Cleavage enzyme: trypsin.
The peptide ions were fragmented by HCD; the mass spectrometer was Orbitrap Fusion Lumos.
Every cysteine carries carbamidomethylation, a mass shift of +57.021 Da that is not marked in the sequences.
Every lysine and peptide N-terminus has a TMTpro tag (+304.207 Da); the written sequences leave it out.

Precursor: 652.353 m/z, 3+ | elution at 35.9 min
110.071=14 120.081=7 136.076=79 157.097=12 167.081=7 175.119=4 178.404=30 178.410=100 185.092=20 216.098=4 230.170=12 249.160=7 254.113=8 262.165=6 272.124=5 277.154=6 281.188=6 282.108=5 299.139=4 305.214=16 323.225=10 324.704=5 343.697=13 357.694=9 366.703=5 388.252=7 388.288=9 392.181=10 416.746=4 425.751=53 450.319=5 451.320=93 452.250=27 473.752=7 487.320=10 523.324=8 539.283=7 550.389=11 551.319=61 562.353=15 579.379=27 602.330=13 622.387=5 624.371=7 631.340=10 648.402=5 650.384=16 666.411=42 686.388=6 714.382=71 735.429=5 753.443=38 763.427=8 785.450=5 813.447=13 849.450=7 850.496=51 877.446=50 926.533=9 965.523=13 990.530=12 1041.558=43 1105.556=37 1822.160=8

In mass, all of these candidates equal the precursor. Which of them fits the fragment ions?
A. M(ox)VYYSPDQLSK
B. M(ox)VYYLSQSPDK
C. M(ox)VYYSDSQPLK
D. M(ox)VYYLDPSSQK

Option D. Matched ions (b and y): 5 for A, 7 for B, 5 for C and 13 for D.

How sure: 99%
Marked peaks:
mz,ion
136.076,immonium Y
157.097,internal PS-CO
167.081,internal PS-H2O
185.092,internal PS
216.098,internal SQ
249.160,internal YL-CO
254.113,internal PSS-H2O
272.124,internal PSS
277.154,internal YL
305.214,tag ion
324.704,y3-H2O++
392.181,internal YLD
416.746,y5-H2O++
425.751,y5++
451.320,y1
452.250,b1
487.320,b2-CH4SO
523.324,a2
539.283,internal VYYL
551.319,b2
562.353,y2-NH3
579.379,y2
648.402,y3-H2O
650.384,b3-CH4SO
666.411,y3
686.388,a3
714.382,b3
735.429,y4-H2O
753.443,y4
813.447,b4-CH4SO
849.450,a4
850.496,y5
877.446,b4
926.533,b5-CH4SO
965.523,y6
990.530,b5
1041.558,b6-CH4SO
1105.556,b6